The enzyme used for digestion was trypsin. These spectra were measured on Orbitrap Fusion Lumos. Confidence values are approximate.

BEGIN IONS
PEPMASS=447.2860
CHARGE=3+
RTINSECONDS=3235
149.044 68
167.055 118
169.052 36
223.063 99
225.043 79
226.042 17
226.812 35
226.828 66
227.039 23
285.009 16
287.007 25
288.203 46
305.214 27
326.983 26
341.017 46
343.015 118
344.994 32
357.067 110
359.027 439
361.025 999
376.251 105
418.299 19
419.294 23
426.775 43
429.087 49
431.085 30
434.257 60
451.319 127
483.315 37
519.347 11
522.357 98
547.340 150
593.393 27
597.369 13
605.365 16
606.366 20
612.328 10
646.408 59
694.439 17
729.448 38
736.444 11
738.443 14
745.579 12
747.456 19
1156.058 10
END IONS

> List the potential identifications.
{"(tmtpro)-ELVTAAK(tmtpro)": 0.99}

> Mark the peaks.
451.319 y1 | 522.357 y2 | 593.393 y3 | 694.439 y4 | 434.257 b1 | 547.340 b2 | 646.408 b3 | 747.456 b4 | 729.448 b4-18 | 519.347 a2 | 305.214 tag ion

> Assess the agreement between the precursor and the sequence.
The theoretical value, m/z 447.2862, yields a relative error of -0.5 ppm.

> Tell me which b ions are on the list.
b1, b2, b3 and b4.

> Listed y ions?
y1, y2, y3 and y4.

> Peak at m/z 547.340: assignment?
m/z 547.340, ion b2, the first 2 residues (EL), charge 1+.